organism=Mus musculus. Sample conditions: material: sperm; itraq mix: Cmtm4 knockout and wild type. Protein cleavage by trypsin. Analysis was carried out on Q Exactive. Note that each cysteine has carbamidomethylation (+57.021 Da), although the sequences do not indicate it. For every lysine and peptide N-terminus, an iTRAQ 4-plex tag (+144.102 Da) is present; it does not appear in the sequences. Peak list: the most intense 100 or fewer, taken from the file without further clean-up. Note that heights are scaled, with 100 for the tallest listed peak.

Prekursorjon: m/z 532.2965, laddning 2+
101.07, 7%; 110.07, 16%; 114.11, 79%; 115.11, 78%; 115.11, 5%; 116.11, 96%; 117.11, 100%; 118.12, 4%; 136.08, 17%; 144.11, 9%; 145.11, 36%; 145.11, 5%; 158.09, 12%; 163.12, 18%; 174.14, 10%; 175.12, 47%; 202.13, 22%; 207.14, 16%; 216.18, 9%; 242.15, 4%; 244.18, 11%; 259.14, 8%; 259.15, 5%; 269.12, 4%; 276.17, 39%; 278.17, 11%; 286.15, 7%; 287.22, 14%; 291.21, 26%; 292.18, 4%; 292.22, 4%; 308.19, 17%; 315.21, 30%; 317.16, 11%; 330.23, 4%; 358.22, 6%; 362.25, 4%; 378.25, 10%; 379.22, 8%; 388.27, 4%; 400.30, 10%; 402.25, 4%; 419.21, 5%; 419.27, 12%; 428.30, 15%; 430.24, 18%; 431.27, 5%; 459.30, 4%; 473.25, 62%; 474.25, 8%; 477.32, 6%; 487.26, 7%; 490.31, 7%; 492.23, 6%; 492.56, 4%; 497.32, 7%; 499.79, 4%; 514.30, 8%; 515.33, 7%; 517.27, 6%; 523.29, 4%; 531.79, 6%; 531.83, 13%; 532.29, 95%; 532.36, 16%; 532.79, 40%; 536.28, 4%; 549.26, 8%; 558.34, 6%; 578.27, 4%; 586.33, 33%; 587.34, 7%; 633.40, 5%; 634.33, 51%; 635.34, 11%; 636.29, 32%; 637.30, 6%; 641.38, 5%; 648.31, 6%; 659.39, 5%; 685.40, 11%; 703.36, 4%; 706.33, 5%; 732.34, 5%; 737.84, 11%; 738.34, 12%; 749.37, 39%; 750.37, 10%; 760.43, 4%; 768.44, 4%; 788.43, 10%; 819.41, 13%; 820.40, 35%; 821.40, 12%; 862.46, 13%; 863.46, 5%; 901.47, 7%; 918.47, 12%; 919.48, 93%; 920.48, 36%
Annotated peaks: 175.12 = y(1) +R; 276.17 = y(2) +T; 549.26 = y(5) +SGE; 636.29 = y(6) +S; 749.37 = y(7) +L; 862.46 = y(8) +L; 202.13 = b(1) +G; 315.21 = b(2) +L; 428.30 = b(3) +L; 515.33 = b(4) +S; 659.39 = b(6) +SG; 788.43 = b(7) +E; 158.09 = y(1)-NH3; 259.14 = y(2)-NH3; 497.32 = b(4)-H2O; 641.38 = b(6)-H2O; 174.14 = a(1); 287.22 = a(2); 400.30 = a(3); 760.43 = a(7); 523.29 = precursor-H2O(2+); 145.11 = intact tag; 114.11 = reporter; 115.11 = reporter; 115.11 = reporter; 116.11 = reporter; 117.11 = reporter; 118.12 = reporter 13C; 637.30 = y(6) 13C; 750.37 = y(7) 13C; 863.46 = y(8) 13C
Best hit: GLLSSGETR
Estimated confidence: very high
Mods: only the fixed ones
Precursor error: -0.6 ppm
Intensity explained: 44%
Backbone bonds with an ion: 7 of 8
From protein: Ciliary microtubule-associated protein 2 (Cimap2, A2AVQ5)
Protein positions: 143-151
Observed mass: 1062.578 Da
Order not fixed by the main ion series: S5-G6